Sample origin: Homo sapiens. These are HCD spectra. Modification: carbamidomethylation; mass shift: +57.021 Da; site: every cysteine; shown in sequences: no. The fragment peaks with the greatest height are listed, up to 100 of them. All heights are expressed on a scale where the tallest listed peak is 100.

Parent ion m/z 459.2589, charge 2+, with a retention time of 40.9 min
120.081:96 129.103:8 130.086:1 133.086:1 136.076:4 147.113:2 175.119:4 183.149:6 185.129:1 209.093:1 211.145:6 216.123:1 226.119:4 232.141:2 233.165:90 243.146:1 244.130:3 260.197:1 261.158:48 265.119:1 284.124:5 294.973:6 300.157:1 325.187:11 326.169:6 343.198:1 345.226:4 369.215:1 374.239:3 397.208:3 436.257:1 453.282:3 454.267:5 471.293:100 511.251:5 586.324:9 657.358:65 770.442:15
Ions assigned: 147.113 -> y1; 374.239 -> y3; 471.293 -> y4; 586.324 -> y5; 770.442 -> y7; 261.158 -> b2; 657.358 -> b6; 129.103 -> y1-H2O; 130.086 -> y1-NH3; 244.130 -> y2-NH3; 453.282 -> y4-H2O; 454.267 -> y4-NH3; 243.146 -> b2-H2O; 233.165 -> a2; 183.149 -> PL-CO internal; 185.129 -> LA internal; 211.145 -> PL internal; 284.124 -> ADP internal; 300.157 -> LAD internal; 325.187 -> PLN internal; 326.169 -> DPL internal; 397.208 -> LADP internal; 120.081 -> imm. F
Sequence: FLADPLNK - near certain, 99%
Modified residues: none; Explained intensity: 93%; Cleavages seen: 7 of 7; Stretches of unproven order: none